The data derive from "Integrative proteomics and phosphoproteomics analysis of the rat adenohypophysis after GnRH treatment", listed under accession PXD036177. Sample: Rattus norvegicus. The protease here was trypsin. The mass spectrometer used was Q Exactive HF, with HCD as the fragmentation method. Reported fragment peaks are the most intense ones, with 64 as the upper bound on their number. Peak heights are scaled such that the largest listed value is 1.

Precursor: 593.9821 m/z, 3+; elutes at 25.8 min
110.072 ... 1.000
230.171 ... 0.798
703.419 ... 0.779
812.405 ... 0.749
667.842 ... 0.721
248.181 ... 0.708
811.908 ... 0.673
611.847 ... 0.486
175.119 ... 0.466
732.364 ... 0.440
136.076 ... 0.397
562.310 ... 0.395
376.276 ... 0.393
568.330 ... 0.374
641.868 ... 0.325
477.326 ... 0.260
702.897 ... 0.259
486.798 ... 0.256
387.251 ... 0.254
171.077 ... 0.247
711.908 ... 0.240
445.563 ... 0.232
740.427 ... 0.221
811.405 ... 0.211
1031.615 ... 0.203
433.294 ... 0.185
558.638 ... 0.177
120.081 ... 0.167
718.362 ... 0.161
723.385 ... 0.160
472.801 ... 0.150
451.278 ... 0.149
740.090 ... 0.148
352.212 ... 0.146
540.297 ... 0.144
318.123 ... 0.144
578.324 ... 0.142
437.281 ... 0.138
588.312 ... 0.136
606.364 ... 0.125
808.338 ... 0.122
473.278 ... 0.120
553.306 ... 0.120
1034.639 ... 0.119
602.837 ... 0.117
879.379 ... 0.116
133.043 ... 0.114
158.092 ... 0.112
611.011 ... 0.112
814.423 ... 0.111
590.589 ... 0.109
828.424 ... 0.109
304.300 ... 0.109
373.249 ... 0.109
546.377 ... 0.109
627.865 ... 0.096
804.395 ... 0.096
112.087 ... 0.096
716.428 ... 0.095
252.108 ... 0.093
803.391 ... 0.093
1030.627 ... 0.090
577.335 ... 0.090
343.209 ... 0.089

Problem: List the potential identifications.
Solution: [TMT6plex]-K[TMT6plex]GEQAYFYC[Carbamidomethyl]R (very strong)

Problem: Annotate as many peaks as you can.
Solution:
mz,ion
112.087,imm. R-NH3
120.081,imm. F
133.043,imm. C(cam)
136.076,imm. Y
158.092,y1-NH3
175.119,y1
230.171,tag ion
318.123,y2-NH3
387.251,b3 2+
451.278,b4 2+
486.798,b5 2+
568.330,b6 2+
588.312,parent-NH3 3+
641.868,b7 2+
723.385,b8 2+
808.338,y5
879.379,y6

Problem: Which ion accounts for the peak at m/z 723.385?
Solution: The ion b8 2+ gives the peak at m/z 723.385; it corresponds to the first 8 residues (KGEQAYFY), charge 2+.

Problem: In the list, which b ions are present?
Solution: b3, b4, b5, b6, b7 and b8.

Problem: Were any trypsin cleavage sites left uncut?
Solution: Uncut after K1; total 1.

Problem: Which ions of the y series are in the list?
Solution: y1, y5 and y6.